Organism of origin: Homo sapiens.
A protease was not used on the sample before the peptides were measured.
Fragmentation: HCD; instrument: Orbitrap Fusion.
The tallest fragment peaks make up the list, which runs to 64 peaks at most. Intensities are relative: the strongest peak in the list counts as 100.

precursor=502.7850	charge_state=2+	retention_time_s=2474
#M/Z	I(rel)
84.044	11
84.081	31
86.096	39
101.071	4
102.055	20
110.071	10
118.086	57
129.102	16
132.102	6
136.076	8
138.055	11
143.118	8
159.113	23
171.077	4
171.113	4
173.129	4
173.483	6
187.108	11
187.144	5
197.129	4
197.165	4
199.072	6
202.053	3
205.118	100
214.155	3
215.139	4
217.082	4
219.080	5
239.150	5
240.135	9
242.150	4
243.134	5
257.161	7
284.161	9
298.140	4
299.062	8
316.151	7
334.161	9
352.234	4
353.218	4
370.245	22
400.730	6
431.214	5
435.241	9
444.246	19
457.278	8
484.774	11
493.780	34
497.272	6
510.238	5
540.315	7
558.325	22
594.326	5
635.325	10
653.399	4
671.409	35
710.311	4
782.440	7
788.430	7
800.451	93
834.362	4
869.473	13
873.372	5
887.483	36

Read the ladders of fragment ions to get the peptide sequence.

The precursor ion (m/z 502.7850, charge 2+) has a neutral mass of 1003.555 Da.

y ions, from the C-terminus, starting at water plus a proton (19.018):
y1 118.086: +99.068 = V
y2 205.118: +87.032 = S
y3 334.161: +129.043 = E
y 635.325: +301.164 = a gap (residues unknown)
Delta (MH+ - last y): 369.24 = a gap (residues unknown)

b series, N-terminal end first, starting from the mass of a proton (1.007):
b2 257.161: +256.154 = possibly K + Q (order not shown)
b3 370.245: +113.084 = L/I
b4 457.278: +87.033 = S
b5 558.325: +101.047 = T
b6 671.409: +113.084 = L/I
b7 800.451: +129.042 = E
b8 887.483: +87.032 = S
What is left from the last b ion to MH+ less water: 99.07 = V

So far the sequence reads [256.154 Da]LSTLESV, with masses in place of the unread parts. Read L as L or I.

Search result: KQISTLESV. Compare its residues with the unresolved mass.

KQ accounts for the 256.154 gap (calc. 256.154).
Peptide mass: 1003.555 Da (calculated).

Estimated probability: 99%
Assignments: 84.044 [immonium E-H2O]; 84.081 [immonium K-NH3]; 86.096 [immonium L/I]; 101.071 [immonium Q]; 102.055 [immonium E]; 118.086 [y1+]; 187.108 [y2-H2O+]; 187.144 [int. TL-CO]; 197.129 [int. TL-H2O]; 199.072 [int. ES-H2O]; 205.118 [y2+]; 214.155 [int. QI-CO]; 215.139 [int. TL]; 217.082 [int. ES]; 239.150 [b2-H2O+]; 240.135 [b2-NH3+]; 242.150 [int. QI]; 243.134 [int. LE]; 257.161 [b2+]; 316.151 [y3-H2O+]; 334.161 [y3+]; 352.234 [b3-H2O+]; 353.218 [b3-NH3+]; 370.245 [b3+]; 400.730 [b7++]; 431.214 [int. STLE]; 435.241 [b8-H2O++]; 444.246 [b8++]; 457.278 [b4+]; 493.780 [p-H2O++]; 540.315 [b5-H2O+]; 558.325 [b5+]; 635.325 [y6+]; 653.399 [b6-H2O+]; 671.409 [b6+]; 782.440 [b7-H2O+]; 800.451 [b7+]; 869.473 [b8-H2O+]; 887.483 [b8+]
Probably co-isolated: AM(+15.99)PPPPPQGV/2 at m/z 503.76, with 219.080 [b2+]; 497.272 [y5+]; 510.238 [b5+]; 594.326 [y6+]; 788.430 [y8+]